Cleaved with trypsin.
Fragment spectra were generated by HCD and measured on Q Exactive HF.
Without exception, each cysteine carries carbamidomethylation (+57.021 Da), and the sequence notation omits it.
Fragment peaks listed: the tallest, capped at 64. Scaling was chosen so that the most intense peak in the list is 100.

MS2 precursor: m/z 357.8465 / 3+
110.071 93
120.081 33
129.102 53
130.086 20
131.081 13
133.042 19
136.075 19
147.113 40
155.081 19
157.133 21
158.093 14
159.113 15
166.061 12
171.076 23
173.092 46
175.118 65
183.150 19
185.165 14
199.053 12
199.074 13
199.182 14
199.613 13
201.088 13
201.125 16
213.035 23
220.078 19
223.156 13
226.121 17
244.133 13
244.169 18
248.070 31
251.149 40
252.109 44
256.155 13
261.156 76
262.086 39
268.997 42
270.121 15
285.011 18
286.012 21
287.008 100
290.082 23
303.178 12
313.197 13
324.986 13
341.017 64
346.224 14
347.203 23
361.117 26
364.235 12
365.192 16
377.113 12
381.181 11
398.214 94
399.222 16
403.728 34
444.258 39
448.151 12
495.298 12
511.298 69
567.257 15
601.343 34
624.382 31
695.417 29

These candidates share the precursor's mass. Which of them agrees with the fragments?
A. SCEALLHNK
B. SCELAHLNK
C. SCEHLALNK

Answer: A (SCEALLHNK). b and y ions that find a matching peak: 12 for A, 8 for B and 6 for C.

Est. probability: 99%
Peak assignments:
  398.214 y3
  110.071 immonium H
  261.156 y2
  511.298 y4
  129.102 y1-18
  147.113 y1
  403.728 y7-18^2+
  624.382 y5
  248.070 b2
  695.417 y6
  361.117 int(CEA)
  130.086 y1-17
  220.078 a2
  133.042 immonium C(cam)
  365.192 int(LHN)
  244.133 y2-17
  256.155 y4^2+
  199.613 y3^2+
  131.081 y2^2+
  448.151 b4
  364.235 int(LLH)
  377.113 b3